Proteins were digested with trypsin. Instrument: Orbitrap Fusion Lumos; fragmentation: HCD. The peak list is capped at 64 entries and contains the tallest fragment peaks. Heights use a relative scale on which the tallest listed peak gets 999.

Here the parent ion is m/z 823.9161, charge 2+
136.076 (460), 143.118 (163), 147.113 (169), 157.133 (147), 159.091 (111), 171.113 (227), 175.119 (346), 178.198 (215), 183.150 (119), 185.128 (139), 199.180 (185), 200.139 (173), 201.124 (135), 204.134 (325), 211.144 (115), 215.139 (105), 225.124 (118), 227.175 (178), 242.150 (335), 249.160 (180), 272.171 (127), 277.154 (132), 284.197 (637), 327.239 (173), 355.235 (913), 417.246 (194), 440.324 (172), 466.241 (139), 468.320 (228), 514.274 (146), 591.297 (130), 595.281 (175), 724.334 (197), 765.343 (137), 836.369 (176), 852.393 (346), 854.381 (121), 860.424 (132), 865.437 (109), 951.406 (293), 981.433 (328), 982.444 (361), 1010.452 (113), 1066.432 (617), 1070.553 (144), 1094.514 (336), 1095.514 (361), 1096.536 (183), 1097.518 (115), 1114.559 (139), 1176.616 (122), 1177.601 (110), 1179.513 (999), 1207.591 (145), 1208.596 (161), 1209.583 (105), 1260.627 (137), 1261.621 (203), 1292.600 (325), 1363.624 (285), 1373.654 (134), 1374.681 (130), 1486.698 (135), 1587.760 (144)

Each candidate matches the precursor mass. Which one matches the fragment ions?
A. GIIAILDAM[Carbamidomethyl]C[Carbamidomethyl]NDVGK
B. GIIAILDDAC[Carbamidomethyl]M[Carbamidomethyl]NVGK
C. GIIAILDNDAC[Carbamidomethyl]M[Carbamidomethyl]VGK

GIIAILDDAC[Carbamidomethyl]M[Carbamidomethyl]NVGK, labeled B.

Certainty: fairly confident, 90%
Peaks accounted for: a2 = 143.118 | y1 = 147.113 | b2 = 171.113 | y2 = 204.134 | b3 = 284.197 | a4 = 327.239 | b4 = 355.235 | y4 = 417.246 | a5 = 440.324 | b5 = 468.320 | y6 = 765.343 | y7 = 836.369 | y8 = 951.406 | y9 = 1066.432 | y10 = 1179.513 | y11 = 1292.600 | y12 = 1363.624